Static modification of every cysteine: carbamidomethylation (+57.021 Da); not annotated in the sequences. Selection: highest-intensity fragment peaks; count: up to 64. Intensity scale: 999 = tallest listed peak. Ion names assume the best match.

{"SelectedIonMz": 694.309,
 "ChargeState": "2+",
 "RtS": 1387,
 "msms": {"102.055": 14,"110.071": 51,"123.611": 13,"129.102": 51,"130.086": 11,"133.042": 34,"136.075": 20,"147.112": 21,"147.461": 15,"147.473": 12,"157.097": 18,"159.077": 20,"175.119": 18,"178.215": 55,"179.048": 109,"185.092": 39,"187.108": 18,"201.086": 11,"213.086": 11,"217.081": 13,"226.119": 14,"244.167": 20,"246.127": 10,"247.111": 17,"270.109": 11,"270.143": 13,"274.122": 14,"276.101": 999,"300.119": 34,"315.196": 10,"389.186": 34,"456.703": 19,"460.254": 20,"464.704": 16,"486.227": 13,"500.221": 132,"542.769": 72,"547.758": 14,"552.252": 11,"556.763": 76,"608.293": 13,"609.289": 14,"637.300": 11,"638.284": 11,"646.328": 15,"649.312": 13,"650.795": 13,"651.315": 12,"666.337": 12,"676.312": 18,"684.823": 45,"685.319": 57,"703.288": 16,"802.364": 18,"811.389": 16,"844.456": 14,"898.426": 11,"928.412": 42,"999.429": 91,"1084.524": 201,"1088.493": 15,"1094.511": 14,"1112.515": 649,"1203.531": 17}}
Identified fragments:
179.048	y1
276.101	y2
389.186	y3
1088.493	y9
1203.531	y10
650.795	y11^2
185.092	b2
300.119	b3
703.288	b6
928.412	b8
464.704	b8^2
999.429	b9
500.221	b9^2
1112.515	b10
556.763	b10^2
1094.511	b10-18
547.758	b10-18^2
157.097	a2
1084.524	a10
213.086	int. PD
226.119	int. PQ
133.042	immonium C(cam)
Candidate sequences: {"SPDSCRPQALPC": "near certain"}
Mods: only the fixed ones; Calculated mass: 1386.6020 Da; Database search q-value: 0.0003; Specificity: one end was not made by the enzyme; Residues the ladder does not order: S4-R6, P7-Q8

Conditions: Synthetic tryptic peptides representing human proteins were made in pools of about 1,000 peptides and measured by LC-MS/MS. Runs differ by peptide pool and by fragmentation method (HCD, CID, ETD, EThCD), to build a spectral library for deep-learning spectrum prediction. Sample conditions: run type: standard; material: synthetic tryptic peptide pool. Tandem mass spectra were obtained on Orbitrap Fusion ETD by means of HCD fragmentation. Origin: chemical peptide synthesis.